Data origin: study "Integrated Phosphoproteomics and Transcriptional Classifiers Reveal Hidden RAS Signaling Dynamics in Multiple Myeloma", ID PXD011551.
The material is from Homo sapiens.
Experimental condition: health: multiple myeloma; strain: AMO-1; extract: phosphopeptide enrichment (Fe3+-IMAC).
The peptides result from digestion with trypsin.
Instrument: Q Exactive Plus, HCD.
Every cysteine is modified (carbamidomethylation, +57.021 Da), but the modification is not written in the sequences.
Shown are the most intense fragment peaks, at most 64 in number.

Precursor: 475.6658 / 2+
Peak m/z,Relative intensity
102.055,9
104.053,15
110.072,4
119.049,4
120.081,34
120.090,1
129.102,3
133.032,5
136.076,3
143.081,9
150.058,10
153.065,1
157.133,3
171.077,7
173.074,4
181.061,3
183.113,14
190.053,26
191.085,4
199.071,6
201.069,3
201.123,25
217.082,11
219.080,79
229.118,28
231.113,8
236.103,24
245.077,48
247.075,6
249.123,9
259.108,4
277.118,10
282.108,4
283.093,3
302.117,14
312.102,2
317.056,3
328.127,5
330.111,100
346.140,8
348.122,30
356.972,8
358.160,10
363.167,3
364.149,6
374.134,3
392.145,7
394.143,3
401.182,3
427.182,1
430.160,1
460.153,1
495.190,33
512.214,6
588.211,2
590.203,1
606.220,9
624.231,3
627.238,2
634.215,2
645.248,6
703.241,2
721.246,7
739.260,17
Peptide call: IDEFES(+79.97)M, probability 0.99
Mods: phosphorylation on S6
Calculated mass: 949.3140 Da
Precursor mass error: +3.2 ppm
Matched intensity: 42%
Observed mass: 949.317 Da
Stretches of unproven order: I1-D2, F4-E5
Interpreted peaks: 150.058: y1, 317.056: y2, 229.118: b2, 358.160: b3, 219.080: y2-H3PO4, 348.122: y3-H3PO4, 495.190: y4-H3PO4, 624.231: y5-H3PO4, 739.260: y6-H3PO4, 201.123: a2, 374.134: int. DEF-H2O, 392.145: int. DEF, 102.055: E immonium, 104.053: M immonium, 120.081: F immonium